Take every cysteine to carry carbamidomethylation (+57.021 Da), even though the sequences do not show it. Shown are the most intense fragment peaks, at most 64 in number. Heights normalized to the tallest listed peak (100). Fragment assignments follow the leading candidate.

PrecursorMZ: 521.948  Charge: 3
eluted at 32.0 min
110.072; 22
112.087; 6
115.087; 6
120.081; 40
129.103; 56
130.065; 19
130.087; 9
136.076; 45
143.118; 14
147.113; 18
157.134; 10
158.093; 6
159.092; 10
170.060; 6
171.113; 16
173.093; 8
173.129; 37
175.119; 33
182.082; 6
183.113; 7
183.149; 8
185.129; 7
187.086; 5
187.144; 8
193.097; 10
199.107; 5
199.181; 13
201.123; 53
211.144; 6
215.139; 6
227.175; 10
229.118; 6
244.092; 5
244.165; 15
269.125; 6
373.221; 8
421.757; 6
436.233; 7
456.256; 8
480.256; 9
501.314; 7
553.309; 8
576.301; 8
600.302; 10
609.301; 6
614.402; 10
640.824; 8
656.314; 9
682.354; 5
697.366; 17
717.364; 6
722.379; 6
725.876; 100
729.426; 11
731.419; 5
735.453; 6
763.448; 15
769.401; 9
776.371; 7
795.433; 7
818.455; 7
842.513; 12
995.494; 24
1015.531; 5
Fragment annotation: 175.119 y1, 436.233 y3, 656.314 y5, 769.401 y6, 995.494 y8, 576.301 y9++, 640.824 y10++, 697.366 y11++, 725.876 y12++, 171.113 b2, 795.433 b7, 158.093 y1-NH3, 717.364 y12-NH3++, 143.118 a2, 456.256 int. GLER, 112.087 immonium R-NH3, 120.081 immonium F, 136.076 immonium Y
Leading candidate: IGLERPELGYFNR (99%)
PTMs: none
Neutral mass: 1562.822 Da

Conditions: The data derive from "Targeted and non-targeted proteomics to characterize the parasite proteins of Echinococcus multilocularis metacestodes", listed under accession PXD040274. Origin (species): Echinococcus multilocularis. Experimental condition: material: metacestode vesicle tissue; method: nanoLC C18, Q Exactive, data-dependent label-free. The digestion used trypsin. The fragments were produced by HCD.